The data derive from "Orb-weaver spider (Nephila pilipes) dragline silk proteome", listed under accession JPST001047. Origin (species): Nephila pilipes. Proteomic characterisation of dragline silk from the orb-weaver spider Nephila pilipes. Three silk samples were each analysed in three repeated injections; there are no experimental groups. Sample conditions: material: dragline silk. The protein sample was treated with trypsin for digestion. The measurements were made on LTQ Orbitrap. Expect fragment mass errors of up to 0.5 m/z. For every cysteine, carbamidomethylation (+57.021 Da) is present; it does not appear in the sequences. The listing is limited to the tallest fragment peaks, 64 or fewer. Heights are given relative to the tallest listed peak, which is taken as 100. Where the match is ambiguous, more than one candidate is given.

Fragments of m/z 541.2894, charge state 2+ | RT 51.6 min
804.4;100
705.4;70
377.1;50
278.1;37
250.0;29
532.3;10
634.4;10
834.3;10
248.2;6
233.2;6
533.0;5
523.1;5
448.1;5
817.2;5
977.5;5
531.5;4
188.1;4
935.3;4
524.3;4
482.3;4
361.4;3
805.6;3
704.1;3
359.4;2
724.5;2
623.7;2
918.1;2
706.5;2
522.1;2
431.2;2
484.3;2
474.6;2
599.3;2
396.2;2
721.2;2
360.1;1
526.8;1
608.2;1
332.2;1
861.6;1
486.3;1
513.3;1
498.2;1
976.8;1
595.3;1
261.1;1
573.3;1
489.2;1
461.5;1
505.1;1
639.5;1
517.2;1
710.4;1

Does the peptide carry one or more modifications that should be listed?
No, nothing to report.

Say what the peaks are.
y2 248.2, a2 250.0, b2 278.1, y3 361.4, b3 377.1, b4-NH3 431.2, b4 448.1, y8 2+ 484.3, parent-H2O 2+ 532.3, y5 634.4, y6 705.4, y6 M+1 706.5, y7 804.4, y7 M+1 805.6, b7 834.3, b8 935.3

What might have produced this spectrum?
#1 NYVACLITK, probability 0.99